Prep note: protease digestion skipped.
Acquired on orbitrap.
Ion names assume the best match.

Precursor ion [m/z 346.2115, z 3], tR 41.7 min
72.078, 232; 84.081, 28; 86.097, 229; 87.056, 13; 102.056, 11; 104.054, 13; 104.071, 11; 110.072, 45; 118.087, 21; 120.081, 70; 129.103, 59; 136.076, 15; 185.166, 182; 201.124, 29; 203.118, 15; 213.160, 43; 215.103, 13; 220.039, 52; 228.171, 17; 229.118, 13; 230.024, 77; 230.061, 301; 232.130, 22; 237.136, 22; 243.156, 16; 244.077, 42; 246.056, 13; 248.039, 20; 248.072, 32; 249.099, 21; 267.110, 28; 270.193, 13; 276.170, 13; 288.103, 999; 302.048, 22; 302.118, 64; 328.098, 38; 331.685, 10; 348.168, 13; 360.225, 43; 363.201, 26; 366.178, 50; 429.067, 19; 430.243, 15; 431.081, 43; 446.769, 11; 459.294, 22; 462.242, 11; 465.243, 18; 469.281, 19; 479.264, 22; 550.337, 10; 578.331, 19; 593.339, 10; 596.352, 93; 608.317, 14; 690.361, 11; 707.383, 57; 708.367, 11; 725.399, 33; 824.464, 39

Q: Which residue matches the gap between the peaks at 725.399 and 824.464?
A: The separation is 99.065, consistent with valine (V) at residue mass 99.068.

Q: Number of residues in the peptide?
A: 9 residues long.

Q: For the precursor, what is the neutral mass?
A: Applying (m/z − 1.00728) × 3 yields 1035.613 Da.

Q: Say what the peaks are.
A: 118.087 -> y_1+ +V, 232.130 -> y_2+ +N, 360.225 -> y_3+ +K, 459.294 -> y_4+ +V, 596.352 -> y_5+ +H, 725.399 -> y_6+ +E, 363.201 -> y_6++, 824.464 -> y_7+ +V, 469.281 -> y_8++ +L, 213.160 -> b_2+ +VL, 578.331 -> b_5+ +VEH, 215.103 -> y_2-NH3+, 707.383 -> y_6-H2O+, 708.367 -> y_6-NH3+, 185.166 -> a_2+, 550.337 -> a_5+, 348.168 -> int VEH-H2O, 366.178 -> int VEH, 465.243 -> int VEHV, 479.264 -> int LVEH, 84.081 -> immonium K-NH3, 86.097 -> immonium L/I, 87.056 -> immonium N, 102.056 -> immonium E, 110.072 -> immonium H

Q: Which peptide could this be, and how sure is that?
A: {"VLVEHVKNV": "very high, 99%"}